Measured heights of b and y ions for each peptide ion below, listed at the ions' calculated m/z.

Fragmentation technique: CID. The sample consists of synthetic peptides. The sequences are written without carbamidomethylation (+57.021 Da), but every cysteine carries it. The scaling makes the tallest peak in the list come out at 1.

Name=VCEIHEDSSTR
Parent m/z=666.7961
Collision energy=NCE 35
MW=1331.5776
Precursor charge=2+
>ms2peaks
260.106 -> 0.13 "b2"
276.167 -> 0.01 "y2"
363.199 -> 0.02 "y3"
389.149 -> 0.33 "b3"
416.183 -> 0.12 "y7^2"
450.231 -> 0.46 "y4"
472.725 -> 0.08 "y8^2"
502.233 -> 0.08 "b4"
529.216 -> 0.02 "b9^2"
537.247 -> 0.12 "y9^2"
565.258 -> 0.24 "y5"
617.262 -> 0.53 "y10^2"
639.292 -> 0.31 "b5"
694.300 -> 0.45 "y6"
768.334 -> 0.13 "b6"
831.359 -> 1.00 "y7"
883.361 -> 0.31 "b7"
944.443 -> 0.36 "y8"
970.393 -> 0.03 "b8"
1073.486 -> 0.34 "y9"
$$$$

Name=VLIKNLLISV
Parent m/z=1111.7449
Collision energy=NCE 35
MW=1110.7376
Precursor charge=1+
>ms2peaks
454.339 -> 0.04 "b4"
568.382 -> 0.05 "b5"
681.466 -> 0.12 "b6"
786.508 -> 0.05 "y7"
794.550 -> 0.31 "b7"
899.592 -> 0.03 "y8"
907.634 -> 1.00 "b8"
994.666 -> 0.36 "b9"
1012.677 -> 0.02 "y9"
$$$$

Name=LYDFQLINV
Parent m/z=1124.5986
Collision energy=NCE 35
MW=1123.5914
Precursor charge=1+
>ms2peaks
392.182 -> 0.04 "b3"
539.250 -> 0.02 "b4"
586.356 -> 0.04 "y5"
667.309 -> 0.12 "b5"
733.424 -> 0.03 "y6"
780.393 -> 0.51 "b6"
848.451 -> 0.12 "y7"
893.477 -> 1.00 "b7"
1007.520 -> 0.31 "b8"
$$$$

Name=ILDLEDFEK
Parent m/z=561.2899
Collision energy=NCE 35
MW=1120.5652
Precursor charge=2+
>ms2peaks
227.175 -> 0.39 "b2"
276.155 -> 0.01 "y2"
342.202 -> 0.23 "b3"
423.224 -> 0.05 "y3"
455.286 -> 0.06 "b4"
504.748 -> 0.04 "y8^2"
538.251 -> 0.13 "y4"
584.329 -> 0.05 "b5"
667.293 -> 0.31 "y5"
699.356 -> 0.03 "b6"
780.377 -> 0.26 "y6"
846.424 -> 0.01 "b7"
895.404 -> 1.00 "y7"
975.467 -> 0.04 "b8"
1008.488 -> 0.18 "y8"
$$$$

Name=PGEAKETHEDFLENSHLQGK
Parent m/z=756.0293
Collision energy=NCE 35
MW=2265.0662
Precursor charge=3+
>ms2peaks
242.132 -> 0.01 "b5^2"
284.124 -> 0.11 "b3"
332.193 -> 0.12 "y3"
355.161 -> 0.14 "b4"
357.177 -> 0.03 "b7^2"
392.209 -> 0.04 "y7^2"
425.706 -> 0.09 "b8^2"
445.277 -> 0.21 "y4"
456.730 -> 0.05 "y8^2"
483.256 -> 0.12 "b5"
490.228 -> 0.14 "b9^2"
513.272 -> 0.09 "y9^2"
547.741 -> 0.55 "b10^2"
582.336 -> 0.24 "y5"
586.807 -> 0.24 "y10^2"
612.299 -> 0.19 "b6"
621.275 -> 0.69 "b11^2"
644.320 -> 0.11 "y11^2"
669.368 -> 0.52 "y6"
677.817 -> 0.98 "b12^2"
708.841 -> 0.25 "y12^2"
713.346 -> 0.27 "b7"
742.339 -> 0.81 "b13^2"
777.371 -> 0.18 "y13^2"
783.411 -> 0.57 "y7"
799.360 -> 0.24 "b14^2"
827.895 -> 0.32 "y14^2"
842.876 -> 0.26 "b15^2"
850.405 -> 0.17 "b8"
892.416 -> 0.31 "y15^2"
911.406 -> 0.40 "b16^2"
912.453 -> 0.77 "y8"
956.463 -> 0.31 "y16^2"
967.948 -> 0.77 "b17^2"
979.448 -> 0.10 "b9"
991.982 -> 0.60 "y17^2"
1025.537 -> 0.33 "y9"
1031.977 -> 1.00 "b18^2"
1056.503 -> 0.20 "y18^2"
1060.488 -> 0.25 "b19^2"
1085.014 -> 0.12 "y19^2"
1094.475 -> 0.18 "b10"
1172.606 -> 0.21 "y10"
1241.543 -> 0.03 "b11"
1287.633 -> 0.12 "y11"
1416.675 -> 0.05 "y12"
$$$$